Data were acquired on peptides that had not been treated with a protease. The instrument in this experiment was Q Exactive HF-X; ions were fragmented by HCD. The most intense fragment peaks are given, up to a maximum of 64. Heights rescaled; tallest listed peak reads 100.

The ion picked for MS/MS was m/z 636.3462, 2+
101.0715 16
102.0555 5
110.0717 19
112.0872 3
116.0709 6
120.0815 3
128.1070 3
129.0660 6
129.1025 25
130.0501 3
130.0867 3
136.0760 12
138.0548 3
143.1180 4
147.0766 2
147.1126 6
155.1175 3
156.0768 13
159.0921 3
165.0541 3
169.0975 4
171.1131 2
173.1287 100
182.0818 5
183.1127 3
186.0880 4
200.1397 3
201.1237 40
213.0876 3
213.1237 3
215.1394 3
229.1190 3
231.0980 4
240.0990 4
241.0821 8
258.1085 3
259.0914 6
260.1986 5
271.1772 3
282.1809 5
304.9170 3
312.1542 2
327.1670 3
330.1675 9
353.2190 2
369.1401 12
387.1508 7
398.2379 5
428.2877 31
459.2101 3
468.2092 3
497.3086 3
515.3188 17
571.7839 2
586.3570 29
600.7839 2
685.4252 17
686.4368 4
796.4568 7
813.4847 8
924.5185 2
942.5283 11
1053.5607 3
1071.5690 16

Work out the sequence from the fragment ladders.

The precursor ion at m/z 636.3462 carries charge 2+, so its neutral mass is 1270.678 Da.

y ions in order from the C-terminus, measured from water plus a proton (19.018):
y1 147.1126: +128.0948 = K
y2 260.1986: +113.0860 = L/I
y4 428.2877: +168.0891 = tentatively A + P, order unknown
y5 515.3188: +87.0311 = S
y6 586.3570: +71.0382 = A
y7 685.4252: +99.0682 = V
y8 813.4847: +128.0595 = Q
y9 942.5283: +129.0436 = E
y10 1071.5690: +129.0407 = E
From the last y ion to the whole peptide (MH+): 200.12 = tentatively L/I + S, or T + V, order unknown

The b ions, taken from the N-terminus, build up from a proton (1.007):
b2 201.1237: +200.1164 = tentatively L/I + S, or T + V, order unknown
b3 330.1675: +129.0438 = E
b4 459.2101: +129.0426 = E

Putting the steps together: [gap 200.1164]EEQVAS[gap 168.0891]LK. This is not a full sequence. Read L as L or I.

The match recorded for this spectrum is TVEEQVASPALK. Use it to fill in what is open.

200.1164 = TV (calculated 200.116)
168.0891 = PA (calculated 168.090)
Its calculated mass is 1270.677 Da, and the precursor gives 1270.678.

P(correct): 0.99
Identified fragments: 101.07 Imm-Q; 102.06 Imm-E; 129.10 y(1)-H2O+; 130.09 y(1)-NH3+; 143.12 int(VA-CO); 147.11 y(1)+; 169.10 int(PA); 171.11 int(VA); 173.13 a(2)+; 183.11 b(2)-H2O+; 201.12 b(2)+; 229.12 int(VE); 231.10 int(EE-CO); 240.10 int(EQ-H2O); 241.08 int(EE-H2O); 258.11 int(EQ); 259.09 int(EE); 260.20 y(2)+; 282.18 int(PAL); 312.15 b(3)-H2O+; 327.17 int(ASPA); 330.17 b(3)+; 369.14 int(EEQ-H2O); 387.15 int(EEQ); 398.24 y(8)-H2O++; 428.29 y(4)+; 459.21 b(4)+; 497.31 y(5)-H2O+; 515.32 y(5)+; 586.36 y(6)+; 685.43 y(7)+; 796.46 y(8)-NH3+; 813.48 y(8)+; 924.52 y(9)-H2O+; 942.53 y(9)+; 1053.56 y(10)-H2O+; 1071.57 y(10)+